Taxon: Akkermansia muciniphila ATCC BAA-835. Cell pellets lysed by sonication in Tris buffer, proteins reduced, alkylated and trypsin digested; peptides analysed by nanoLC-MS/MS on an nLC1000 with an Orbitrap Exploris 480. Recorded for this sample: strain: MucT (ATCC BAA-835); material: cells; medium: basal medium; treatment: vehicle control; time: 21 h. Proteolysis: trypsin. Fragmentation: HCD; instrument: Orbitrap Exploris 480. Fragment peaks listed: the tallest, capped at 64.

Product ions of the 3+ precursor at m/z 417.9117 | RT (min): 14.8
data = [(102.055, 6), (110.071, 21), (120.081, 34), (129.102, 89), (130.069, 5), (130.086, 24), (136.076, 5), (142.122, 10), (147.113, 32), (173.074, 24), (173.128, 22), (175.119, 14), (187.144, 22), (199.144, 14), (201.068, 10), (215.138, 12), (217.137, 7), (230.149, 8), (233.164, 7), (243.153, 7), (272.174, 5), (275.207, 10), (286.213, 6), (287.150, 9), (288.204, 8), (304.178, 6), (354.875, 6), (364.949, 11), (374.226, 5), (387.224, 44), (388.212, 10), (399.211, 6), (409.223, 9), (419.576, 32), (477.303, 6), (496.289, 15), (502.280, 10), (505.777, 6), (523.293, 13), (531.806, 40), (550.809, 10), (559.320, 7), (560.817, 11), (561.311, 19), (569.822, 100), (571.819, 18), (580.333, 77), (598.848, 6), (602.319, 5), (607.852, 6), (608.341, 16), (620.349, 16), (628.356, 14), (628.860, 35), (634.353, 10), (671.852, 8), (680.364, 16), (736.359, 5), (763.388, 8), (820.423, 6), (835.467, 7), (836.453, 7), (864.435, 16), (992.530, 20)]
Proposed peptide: IFRPNFTTKK - 99%
Modified residues: none; Calculated monoisotopic mass: 1250.7135 Da; Bond coverage: 7 of 9; Protein: histidine kinase (Amuc_0858, B2UQF6); Protein positions: 422-431; Organism: Akkermansia muciniphila; Residues the ladder does not order: P4-N5
Peak labels: 120.08 imm(F), 129.10 y_1-H2O, 130.09 y_1-NH3, 147.11 y_1, 230.15 y_4-H2O++, 233.16 a_2, 275.21 y_2, 304.18 y_5-NH3++, 388.21 b_6++, 477.30 y_4, 496.29 y_8++, 560.82 y_9-H2O++, 561.31 y_9-NH3++, 569.82 y_9++, 628.36 b_5, 835.47 y_7